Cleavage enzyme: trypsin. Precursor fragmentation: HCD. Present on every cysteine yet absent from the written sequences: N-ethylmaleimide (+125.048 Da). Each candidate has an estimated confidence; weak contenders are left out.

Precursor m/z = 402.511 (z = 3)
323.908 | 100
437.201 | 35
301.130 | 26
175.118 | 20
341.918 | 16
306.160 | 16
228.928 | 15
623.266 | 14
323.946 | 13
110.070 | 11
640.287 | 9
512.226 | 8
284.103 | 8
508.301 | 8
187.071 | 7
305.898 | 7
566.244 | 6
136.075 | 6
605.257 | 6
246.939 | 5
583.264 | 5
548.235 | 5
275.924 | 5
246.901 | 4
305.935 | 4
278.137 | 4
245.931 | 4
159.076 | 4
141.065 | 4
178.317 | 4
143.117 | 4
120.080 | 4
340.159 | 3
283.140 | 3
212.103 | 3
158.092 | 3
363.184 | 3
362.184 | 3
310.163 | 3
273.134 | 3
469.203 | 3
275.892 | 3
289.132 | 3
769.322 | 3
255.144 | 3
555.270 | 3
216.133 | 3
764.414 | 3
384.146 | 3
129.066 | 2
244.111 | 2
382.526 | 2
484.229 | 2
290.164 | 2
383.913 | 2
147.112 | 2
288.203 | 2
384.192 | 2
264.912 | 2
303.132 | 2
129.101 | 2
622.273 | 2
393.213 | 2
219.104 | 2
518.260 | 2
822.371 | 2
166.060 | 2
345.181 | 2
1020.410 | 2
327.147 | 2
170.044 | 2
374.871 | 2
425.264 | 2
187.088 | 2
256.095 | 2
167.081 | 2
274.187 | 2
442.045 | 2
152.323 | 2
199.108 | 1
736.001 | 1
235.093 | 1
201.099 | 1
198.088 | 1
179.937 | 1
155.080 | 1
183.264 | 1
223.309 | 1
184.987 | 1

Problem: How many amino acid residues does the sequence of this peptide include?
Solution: 11 residues in total.

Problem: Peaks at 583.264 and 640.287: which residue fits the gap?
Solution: Gap of 57.023 observed, consistent with residue mass 57.021 for glycine (G).

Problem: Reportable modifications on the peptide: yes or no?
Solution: None.

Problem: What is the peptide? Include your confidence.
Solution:
* YHPGGAGEMMR, very strong, 99%

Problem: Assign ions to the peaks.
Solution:
175.118  y1
306.160  y2
437.201  y3
219.104  y3²⁺
566.244  y4
623.266  y5
301.130  b2
512.226  b5
583.264  b6
640.287  b7
769.322  b8
158.092  y1-NH3
289.132  y2-NH3
548.235  y4-H2O
605.257  y5-H2O
303.132  y5-H2O²⁺
622.273  b7-H2O
273.134  a2
484.229  a5
555.270  a6
212.103  int. PGG
283.140  int. PGGA
340.159  int. PGGAG
469.203  int. PGGAGE
110.070  imm. H
136.075  imm. Y